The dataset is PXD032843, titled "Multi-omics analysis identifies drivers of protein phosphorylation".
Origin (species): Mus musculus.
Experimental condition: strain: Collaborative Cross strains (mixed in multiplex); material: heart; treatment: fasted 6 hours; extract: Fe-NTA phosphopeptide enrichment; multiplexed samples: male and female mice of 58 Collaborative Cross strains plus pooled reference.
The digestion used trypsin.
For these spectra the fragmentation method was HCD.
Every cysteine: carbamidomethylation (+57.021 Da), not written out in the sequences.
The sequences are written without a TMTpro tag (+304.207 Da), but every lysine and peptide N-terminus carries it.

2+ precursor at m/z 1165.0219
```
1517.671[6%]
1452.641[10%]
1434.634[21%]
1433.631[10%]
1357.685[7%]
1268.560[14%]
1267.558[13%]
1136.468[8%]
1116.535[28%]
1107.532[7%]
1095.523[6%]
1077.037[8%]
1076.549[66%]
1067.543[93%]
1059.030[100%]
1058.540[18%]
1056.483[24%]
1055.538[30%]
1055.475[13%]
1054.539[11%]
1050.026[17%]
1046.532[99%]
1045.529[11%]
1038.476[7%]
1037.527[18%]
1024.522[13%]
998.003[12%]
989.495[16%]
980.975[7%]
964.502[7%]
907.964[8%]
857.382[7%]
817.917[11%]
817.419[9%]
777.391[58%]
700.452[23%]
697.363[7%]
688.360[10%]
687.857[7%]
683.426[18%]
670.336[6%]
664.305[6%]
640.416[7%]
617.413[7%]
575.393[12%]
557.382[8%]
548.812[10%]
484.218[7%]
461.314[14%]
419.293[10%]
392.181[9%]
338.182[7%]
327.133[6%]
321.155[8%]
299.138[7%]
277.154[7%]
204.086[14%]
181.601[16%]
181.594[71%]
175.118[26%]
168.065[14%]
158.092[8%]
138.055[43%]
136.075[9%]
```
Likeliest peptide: RRT[Phospho]PS[Phospho]PDYDLYYYR
Probability correct: 99%
Next best: nothing close
Chemical formula: C93[13C]7H148N24[15N]2O34P2; Precursor mass error: -0.4 ppm; Explained intensity: 19%; Cleavages seen: 8 of 13; Protein: Titin (Ttn, A2ASS6); Measured neutral mass: 2328.029 Da; Stretches of unproven order: T3-S5, P6-D7, Y8-D9
Fragment ions: y1 = 175.118; y2 = 338.182; y4 = 664.305; y5 = 777.391; y7 = 1055.475; y9 = 1267.558; b1 = 461.314; b2 = 617.413; y1-NH3 = 158.092; y2-NH3 = 321.155; y3-NH3 = 484.218; y11-H3PO4 = 1433.631; b3-H3PO4 = 700.452; b5-H3PO4 = 964.502; Y immonium = 136.075; y9 isotope = 1268.560